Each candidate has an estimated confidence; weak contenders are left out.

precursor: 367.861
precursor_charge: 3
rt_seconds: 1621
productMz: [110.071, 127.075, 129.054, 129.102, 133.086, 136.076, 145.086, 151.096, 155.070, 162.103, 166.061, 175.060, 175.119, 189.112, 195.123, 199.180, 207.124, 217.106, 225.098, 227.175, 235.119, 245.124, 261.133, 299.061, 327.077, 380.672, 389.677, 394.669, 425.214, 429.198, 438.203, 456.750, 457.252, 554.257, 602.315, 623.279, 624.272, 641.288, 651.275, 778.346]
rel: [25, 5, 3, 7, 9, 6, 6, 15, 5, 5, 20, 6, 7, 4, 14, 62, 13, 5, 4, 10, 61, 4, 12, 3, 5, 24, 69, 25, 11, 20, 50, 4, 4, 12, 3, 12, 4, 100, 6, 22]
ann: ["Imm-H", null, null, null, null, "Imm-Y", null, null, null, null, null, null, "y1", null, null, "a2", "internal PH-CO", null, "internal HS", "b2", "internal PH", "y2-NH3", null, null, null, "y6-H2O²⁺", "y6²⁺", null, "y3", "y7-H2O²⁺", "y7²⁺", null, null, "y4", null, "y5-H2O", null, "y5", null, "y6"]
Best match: LLPHSEYSR - 0.99
Modified residues: none | Intensity explained: 75% | Cleavages seen: 6 of 8 | Species: Homo sapiens | Observed mass: 1100.561 Da

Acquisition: Species sampled: Homo sapiens. The enzyme used for digestion was trypsin. Peptides were fragmented with HCD.